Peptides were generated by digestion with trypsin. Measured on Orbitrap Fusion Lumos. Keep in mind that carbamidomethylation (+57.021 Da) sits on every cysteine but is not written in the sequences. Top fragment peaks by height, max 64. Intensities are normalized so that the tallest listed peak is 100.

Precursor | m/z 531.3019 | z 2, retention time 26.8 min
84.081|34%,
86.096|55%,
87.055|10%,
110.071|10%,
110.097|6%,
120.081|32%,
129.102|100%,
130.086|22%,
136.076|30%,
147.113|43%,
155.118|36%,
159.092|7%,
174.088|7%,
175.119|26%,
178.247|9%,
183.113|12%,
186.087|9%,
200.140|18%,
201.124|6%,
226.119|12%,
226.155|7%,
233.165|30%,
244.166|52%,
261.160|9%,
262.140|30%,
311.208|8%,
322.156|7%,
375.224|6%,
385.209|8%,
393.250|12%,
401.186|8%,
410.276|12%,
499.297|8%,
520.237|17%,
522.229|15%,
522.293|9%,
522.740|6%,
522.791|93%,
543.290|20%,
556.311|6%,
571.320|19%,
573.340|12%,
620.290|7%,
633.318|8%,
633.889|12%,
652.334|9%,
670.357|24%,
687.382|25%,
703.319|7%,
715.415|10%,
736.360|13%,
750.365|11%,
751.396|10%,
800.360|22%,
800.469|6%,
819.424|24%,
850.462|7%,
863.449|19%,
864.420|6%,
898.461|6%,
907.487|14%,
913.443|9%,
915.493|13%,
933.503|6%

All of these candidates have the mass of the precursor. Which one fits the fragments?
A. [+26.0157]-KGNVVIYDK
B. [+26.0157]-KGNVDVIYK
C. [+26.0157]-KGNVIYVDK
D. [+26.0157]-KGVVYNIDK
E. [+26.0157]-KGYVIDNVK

Candidate D, [+26.0157]-KGVVYNIDK.

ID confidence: 90%
Explained peaks: 84.081 -> imm. K-NH3, 86.096 -> imm. L/I, 87.055 -> imm. N, 129.102 -> y1-H2O, 130.086 -> y1-NH3, 136.076 -> imm. Y, 147.113 -> y1, 155.118 -> b1, 262.140 -> y2, 311.208 -> b3, 375.224 -> y3, 393.250 -> b4-NH3, 410.276 -> b4, 522.293 -> precursor-H2O(2+), 522.791 -> precursor-NH3(2+), 556.311 -> b5-NH3, 573.340 -> b5, 652.334 -> y5, 670.357 -> b6-NH3, 687.382 -> b6, 751.396 -> y6, 800.469 -> b7, 850.462 -> y7, 898.461 -> b8-NH3, 907.487 -> y8, 915.493 -> b8